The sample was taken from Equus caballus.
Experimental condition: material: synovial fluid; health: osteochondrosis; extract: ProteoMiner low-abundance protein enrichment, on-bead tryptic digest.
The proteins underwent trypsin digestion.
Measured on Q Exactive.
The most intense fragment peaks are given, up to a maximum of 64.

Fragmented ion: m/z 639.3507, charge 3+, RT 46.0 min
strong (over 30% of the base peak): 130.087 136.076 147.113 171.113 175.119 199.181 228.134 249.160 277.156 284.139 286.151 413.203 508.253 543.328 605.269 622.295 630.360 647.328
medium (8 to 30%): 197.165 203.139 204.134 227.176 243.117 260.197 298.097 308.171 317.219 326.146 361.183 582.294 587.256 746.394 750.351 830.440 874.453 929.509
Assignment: (+57.02)-LHGGPQVQLVAESPWLK (probable)
Modified residues: carbamidomethylation on the N-terminus; Molecular formula: C88H138N24O24; Calculated mass: 1915.0316 Da; Share of listed intensity explained: 38%; Backbone bonds with an ion: 11 of 16; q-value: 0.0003; Species: Equus caballus; Precursor neutral mass: 1915.030 Da; Order not shown by the fragments: G3-Q6, A11-E12, P14-W15
Interpreted peaks: y1-NH3 at 130.087, y1 at 147.113, b1 at 171.113, y2 at 260.197, b2 at 308.171, y4 at 543.328, y5 at 630.360, b6 at 647.328, b7 at 746.394, y7 at 830.440, b8 at 874.453, y8 at 929.509